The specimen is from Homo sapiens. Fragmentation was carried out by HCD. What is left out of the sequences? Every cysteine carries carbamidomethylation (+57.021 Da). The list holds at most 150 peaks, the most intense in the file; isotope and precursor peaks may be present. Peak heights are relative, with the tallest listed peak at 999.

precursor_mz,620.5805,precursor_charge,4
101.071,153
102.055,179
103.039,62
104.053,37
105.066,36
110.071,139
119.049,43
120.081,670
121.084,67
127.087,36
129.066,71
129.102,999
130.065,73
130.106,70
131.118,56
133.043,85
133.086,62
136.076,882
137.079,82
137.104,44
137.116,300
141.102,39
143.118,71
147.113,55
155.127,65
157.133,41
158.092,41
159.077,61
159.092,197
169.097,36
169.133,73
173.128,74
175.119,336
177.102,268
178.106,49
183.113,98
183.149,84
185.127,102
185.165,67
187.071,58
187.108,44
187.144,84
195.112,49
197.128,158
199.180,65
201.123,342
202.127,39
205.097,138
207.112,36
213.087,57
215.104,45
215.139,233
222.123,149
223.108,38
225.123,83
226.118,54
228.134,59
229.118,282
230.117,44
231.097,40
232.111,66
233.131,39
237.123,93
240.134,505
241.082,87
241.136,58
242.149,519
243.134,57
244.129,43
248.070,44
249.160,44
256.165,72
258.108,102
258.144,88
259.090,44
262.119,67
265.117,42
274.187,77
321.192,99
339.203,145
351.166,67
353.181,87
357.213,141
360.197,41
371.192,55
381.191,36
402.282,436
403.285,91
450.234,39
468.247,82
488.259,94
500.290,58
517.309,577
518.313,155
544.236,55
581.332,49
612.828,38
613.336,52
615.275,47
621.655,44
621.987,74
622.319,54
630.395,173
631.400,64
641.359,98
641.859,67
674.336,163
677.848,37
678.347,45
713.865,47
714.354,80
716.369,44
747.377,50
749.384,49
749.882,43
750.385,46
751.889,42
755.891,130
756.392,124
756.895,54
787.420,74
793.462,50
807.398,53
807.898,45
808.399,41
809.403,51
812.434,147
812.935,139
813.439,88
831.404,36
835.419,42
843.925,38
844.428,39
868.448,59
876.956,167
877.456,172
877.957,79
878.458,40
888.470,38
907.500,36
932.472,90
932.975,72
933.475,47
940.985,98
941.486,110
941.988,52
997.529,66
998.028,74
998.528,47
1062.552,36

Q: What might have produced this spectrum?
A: {"EKVELQELNDRFANYIDKVR": "very high, 99%"}

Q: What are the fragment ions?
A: 101.071 is Q immonium | 102.055 is a1 | 120.081 is F immonium | 121.084 is F immonium iso1 | 136.076 is Y immonium | 137.079 is Y immonium iso1 | 158.092 is y1-NH3 | 175.119 is y1 | 201.123 is VE-CO internal | 202.127 is VE-CO internal iso1 | 215.139 is EL-CO internal | 225.123 is EL-H2O internal | 228.134 is LN internal | 229.118 is VE internal | 240.134 is b2-H2O | 241.136 is b2-H2O iso1 | 242.149 is LQ internal | 243.134 is EL internal | 244.129 is DK internal | 258.108 is QE internal | 258.144 is b2 | 274.187 is y2 | 339.203 is b3-H2O | 353.181 is ELQ-H2O internal | 357.213 is b3 | 371.192 is ELQ internal | 402.282 is y3 | 403.285 is y3 iso1 | 468.247 is b4-H2O | 517.309 is y4 | 518.313 is y4 iso1 | 581.332 is b5-H2O | 630.395 is y5 | 631.400 is y5 iso1 | 641.359 is y10^2 | 641.859 is y10^2 iso1 | 677.848 is b11^2 | 678.347 is b11^2 iso1 | 747.377 is y12-NH3^2 | 755.891 is y12^2 | 756.392 is y12^2 iso1 | 756.895 is y12^2 iso2 | 793.462 is y6 | 812.434 is y13^2 | 812.935 is y13^2 iso1 | 813.439 is y13^2 iso2 | 835.419 is b14-NH3^2 | 843.925 is b14^2 | 844.428 is b14^2 iso1 | 868.448 is y14-NH3^2 | 876.956 is y14^2 | 877.456 is y14^2 iso1 | 877.957 is y14^2 iso2 | 878.458 is y14^2 iso3 | 907.500 is y7 | 932.472 is y15-NH3^2 | 932.975 is y15-NH3^2 iso1 | 933.475 is y15-NH3^2 iso2 | 940.985 is y15^2 | 941.486 is y15^2 iso1 | 941.988 is y15^2 iso2 | 997.529 is y16^2 | 998.028 is y16^2 iso1 | 998.528 is y16^2 iso2

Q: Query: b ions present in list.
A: b2, b3, b11 and b14.

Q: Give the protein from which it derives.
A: Vimentin (VIM, P08670), residues 103 to 122.